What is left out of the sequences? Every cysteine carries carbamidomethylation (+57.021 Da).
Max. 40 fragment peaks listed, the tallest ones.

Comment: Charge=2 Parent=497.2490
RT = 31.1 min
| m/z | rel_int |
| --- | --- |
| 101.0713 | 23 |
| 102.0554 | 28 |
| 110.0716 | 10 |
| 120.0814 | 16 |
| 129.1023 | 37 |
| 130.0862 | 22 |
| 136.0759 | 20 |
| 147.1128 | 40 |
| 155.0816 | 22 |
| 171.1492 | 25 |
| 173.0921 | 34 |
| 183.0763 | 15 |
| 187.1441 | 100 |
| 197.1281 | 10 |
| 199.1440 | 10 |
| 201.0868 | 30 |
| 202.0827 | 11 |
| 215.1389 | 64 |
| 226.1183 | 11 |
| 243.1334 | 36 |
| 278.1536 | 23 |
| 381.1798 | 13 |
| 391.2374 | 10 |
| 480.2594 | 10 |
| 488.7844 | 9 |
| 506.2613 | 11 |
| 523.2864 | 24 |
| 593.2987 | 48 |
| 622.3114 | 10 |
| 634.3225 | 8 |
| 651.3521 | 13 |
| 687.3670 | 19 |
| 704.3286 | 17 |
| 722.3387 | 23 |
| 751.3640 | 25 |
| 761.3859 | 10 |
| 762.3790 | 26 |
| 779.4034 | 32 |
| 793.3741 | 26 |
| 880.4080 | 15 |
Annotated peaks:
ion	m/z
y1 +K	147.1128
y3 +SM(ox)	381.1798
y6 +ELQ	751.3640
y7 +E	880.4080
b2 +LE	243.1334
y1-H2O	129.1023
y1-NH3	130.0862
y6-CH4SO	687.3670
a2	215.1389
Imm-Q	101.0713
Imm-E	102.0554
Sequence: LEELQSM(ox)K
Probability: 99%
Calculated mass: 992.4848 Da
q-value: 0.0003
Organism: Homo sapiens
Observed mass: 992.483 Da
Order not shown by the fragments: E3-Q5, S6-M7

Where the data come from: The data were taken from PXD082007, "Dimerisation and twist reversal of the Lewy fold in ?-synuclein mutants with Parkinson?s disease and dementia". Origin (species): Homo sapiens. The sample: material: brain; extract: sarkosyl-insoluble fraction; method: label-free LC-MS/MS, Q Exactive Plus. Digested with trypsin. MS2 fragmentation method: HCD.